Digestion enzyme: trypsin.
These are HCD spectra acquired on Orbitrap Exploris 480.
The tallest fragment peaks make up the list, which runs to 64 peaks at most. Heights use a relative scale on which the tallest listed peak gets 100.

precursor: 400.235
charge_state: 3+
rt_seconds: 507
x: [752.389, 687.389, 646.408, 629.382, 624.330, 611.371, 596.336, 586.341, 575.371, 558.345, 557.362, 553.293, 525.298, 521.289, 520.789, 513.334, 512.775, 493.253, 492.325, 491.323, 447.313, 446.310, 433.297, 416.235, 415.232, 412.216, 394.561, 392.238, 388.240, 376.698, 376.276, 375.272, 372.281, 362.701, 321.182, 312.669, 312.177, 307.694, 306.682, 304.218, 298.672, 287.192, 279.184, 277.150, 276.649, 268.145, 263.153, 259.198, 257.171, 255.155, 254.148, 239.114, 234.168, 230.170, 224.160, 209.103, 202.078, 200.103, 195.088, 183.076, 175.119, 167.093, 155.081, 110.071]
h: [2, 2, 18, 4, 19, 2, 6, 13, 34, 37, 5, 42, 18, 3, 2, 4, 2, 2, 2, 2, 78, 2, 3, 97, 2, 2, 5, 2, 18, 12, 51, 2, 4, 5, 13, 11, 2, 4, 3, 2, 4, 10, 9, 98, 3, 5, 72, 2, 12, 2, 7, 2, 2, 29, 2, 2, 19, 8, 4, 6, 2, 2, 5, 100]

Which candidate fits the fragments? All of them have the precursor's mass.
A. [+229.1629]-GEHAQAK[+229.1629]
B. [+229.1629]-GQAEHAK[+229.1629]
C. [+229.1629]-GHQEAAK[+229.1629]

Answer: A
The b and y ion matches total 15 for A, 7 for B and 7 for C.

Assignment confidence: almost certain, 99%
Fragment assignments: 110.07 -> imm. H | 277.15 -> b3++ | 416.24 -> b2+ | 447.31 -> y2+ | 376.28 -> y1+ | 553.29 -> b3+ | 558.35 -> y3-NH3+ | 575.37 -> y3+ | 230.17 -> whole tag | 624.33 -> b4+ | 388.24 -> a2+ | 646.41 -> y4+ | 525.30 -> a3+ | 376.70 -> b5++ | 312.67 -> b4++ | 287.19 -> b1+ | 200.10 -> internal AQ | 596.34 -> a4+ | 394.56 -> parent-NH3+++ | 268.15 -> b3-H2O++ | 557.36 -> y3-H2O+ | 629.38 -> y4-NH3+ | 752.39 -> b5+ | 392.24 -> y5++ | 224.16 -> y2++ | 412.22 -> b6++ | 259.20 -> a1+ | 209.10 -> internal HA